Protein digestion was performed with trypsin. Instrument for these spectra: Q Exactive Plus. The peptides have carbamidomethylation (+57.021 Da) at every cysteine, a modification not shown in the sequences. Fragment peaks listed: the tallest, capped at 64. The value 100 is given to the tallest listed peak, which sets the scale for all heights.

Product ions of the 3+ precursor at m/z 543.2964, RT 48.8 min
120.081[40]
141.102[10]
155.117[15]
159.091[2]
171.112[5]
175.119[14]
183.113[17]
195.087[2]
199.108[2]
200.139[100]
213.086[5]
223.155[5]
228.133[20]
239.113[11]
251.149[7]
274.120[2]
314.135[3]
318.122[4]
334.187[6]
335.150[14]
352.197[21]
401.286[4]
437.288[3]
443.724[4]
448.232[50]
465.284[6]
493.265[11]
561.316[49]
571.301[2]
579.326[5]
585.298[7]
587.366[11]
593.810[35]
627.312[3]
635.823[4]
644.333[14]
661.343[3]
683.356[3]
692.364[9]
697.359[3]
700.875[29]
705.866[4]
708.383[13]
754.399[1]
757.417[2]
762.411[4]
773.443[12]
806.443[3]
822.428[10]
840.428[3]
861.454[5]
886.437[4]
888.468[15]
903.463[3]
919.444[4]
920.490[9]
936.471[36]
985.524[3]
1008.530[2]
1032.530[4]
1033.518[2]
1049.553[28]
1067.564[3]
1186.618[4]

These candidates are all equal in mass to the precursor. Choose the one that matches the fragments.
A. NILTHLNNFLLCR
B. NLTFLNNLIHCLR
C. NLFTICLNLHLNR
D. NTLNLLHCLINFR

A

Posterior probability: 99%
Labelled peaks: y1 = 175.119, y2 = 335.150, y3 = 448.232, y4 = 561.316, y5 = 708.383, y6 = 822.428, y7 = 936.471, y8 = 1049.553, y9 = 1186.618, y9++ = 593.810, y10++ = 644.333, y11++ = 700.875, y12++ = 757.417, b2 = 228.133, b5 = 579.326, b7 = 806.443, b8 = 920.490, b9 = 1067.564, y2-NH3 = 318.122, y7-NH3 = 919.444, y8-NH3 = 1032.530, y9-NH3++ = 585.298, y10-NH3++ = 635.823, y11-NH3++ = 692.364, b8-NH3 = 903.463, a2 = 200.139, int. HL-CO = 223.155, int. TH = 239.113, int. HL = 251.149, int. LC = 274.120, int. LTH-H2O = 334.187, int. LTH = 352.197, int. ILTH = 465.284, immonium F = 120.081